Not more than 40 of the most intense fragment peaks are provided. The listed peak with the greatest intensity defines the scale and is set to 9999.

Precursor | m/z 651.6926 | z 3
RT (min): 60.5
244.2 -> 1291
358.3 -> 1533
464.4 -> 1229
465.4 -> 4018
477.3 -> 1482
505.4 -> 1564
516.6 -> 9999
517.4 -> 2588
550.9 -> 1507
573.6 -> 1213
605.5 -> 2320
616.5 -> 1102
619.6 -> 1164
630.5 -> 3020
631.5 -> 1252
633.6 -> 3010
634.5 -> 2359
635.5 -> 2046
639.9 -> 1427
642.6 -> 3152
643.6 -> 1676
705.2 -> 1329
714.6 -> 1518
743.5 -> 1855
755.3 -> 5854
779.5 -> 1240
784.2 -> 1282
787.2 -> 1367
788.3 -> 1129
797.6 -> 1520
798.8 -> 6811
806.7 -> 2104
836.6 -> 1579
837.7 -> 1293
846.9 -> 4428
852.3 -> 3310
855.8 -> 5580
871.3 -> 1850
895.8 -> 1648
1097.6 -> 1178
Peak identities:
m/z 244.2: y2
m/z 358.3: y3
m/z 516.6: y5
m/z 630.5: y6
m/z 743.5: y7
m/z 464.4: y9(2+)
m/z 714.6: y15(2+)
m/z 806.7: y17(2+)
m/z 871.3: y18(2+)
m/z 797.6: b8
m/z 1097.6: b12
m/z 755.3: b16(2+)
m/z 798.8: b17(2+)
m/z 855.8: b18(2+)
m/z 779.5: b8-18
m/z 836.6: b9-18
m/z 846.9: b18-18(2+)
m/z 631.5: y6 M+1
Rank 1: VLELAGTIGDGALINASNPK
Est. probability: 0.99
Mass error: -1.0 ppm
Bonds covered: 12 of 19
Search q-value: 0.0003
Order not shown by the fragments: V1-L2, L4-A5, G6-I8, G9-G11, P19-K20

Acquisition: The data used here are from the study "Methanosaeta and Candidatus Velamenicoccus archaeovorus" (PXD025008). Experimental condition: run type: fraction series; organism: Methanosaeta and Candidatus Velamenicoccus archaeovorus (enrichment culture); material: cells; medium: methanogenic medium with limonene as carbon source; fraction: gel slice 10. The protein sample was treated with trypsin for digestion. Fragmentation was carried out by CID, with LTQ Orbitrap Velos as the instrument. Low-resolution MS/MS; allow 0.5 m/z on fragment masses.